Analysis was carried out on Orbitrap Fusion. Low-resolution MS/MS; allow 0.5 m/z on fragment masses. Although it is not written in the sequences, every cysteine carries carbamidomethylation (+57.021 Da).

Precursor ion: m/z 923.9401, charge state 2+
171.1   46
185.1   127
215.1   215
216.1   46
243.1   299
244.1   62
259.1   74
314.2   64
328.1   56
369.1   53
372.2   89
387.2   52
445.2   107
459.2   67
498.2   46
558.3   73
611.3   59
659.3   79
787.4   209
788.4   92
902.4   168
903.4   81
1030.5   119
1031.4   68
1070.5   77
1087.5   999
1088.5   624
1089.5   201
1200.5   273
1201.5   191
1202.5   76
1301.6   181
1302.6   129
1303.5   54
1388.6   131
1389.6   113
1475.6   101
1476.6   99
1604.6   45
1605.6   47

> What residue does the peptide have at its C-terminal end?
Arginine [R].

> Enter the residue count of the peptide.
Peptide length = 16 residues.

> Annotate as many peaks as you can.
185.1 → y1
215.1 → a2
243.1 → b2
314.2 → y2
372.2 → b3
445.2 → y3
459.2 → b4
558.3 → y4
659.3 → y5
787.4 → y6
788.4 → y6 isotope
902.4 → y7
903.4 → y7 isotope
1030.5 → y8
1031.4 → y8 isotope
1070.5 → y9-NH3
1087.5 → y9
1088.5 → y9 isotope
1200.5 → y10
1201.5 → y10 isotope
1301.6 → y11
1302.6 → y11 isotope
1388.6 → y12
1389.6 → y12 isotope
1475.6 → y13
1476.6 → y13 isotope
1604.6 → y14
1605.6 → y14 isotope

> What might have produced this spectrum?
LEESSTIGQDQTLMER[Label:13C(6)15N(4)] - near certain